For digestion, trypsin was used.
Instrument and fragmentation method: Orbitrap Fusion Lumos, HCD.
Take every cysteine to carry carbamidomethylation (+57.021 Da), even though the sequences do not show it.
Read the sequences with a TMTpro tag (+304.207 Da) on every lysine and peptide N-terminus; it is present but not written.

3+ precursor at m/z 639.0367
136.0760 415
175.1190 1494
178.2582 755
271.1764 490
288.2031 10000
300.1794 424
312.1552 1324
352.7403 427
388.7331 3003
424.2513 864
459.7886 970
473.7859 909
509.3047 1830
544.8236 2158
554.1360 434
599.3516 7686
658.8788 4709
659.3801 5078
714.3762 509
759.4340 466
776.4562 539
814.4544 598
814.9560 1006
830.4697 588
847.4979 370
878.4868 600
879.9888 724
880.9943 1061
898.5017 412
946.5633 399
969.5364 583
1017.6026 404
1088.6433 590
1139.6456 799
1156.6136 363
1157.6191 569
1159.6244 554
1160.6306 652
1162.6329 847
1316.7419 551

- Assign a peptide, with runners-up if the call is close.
  RISDAVAALDPVDLR
Match confidence: high, 99%

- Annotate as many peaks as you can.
  y1 175.1190 | y2 288.2031 | y5 599.3516 | y5²⁺ 300.1794 | y6 714.3762 | y8 898.5017 | y9 969.5364 | y11 1139.6456 | b4 776.4562 | b4²⁺ 388.7331 | b5 847.4979 | b5²⁺ 424.2513 | b6 946.5633 | b6²⁺ 473.7859 | b7 1017.6026 | b7²⁺ 509.3047 | b8 1088.6433 | b8²⁺ 544.8236 | b10 1316.7419 | b10²⁺ 658.8788 | b13²⁺ 814.4544 | y2-NH3 271.1764 | b4-NH3 759.4340 | b5-NH3 830.4697 | DPV internal 312.1552 | b10²⁺+i 659.3801 | b13²⁺+i 814.9560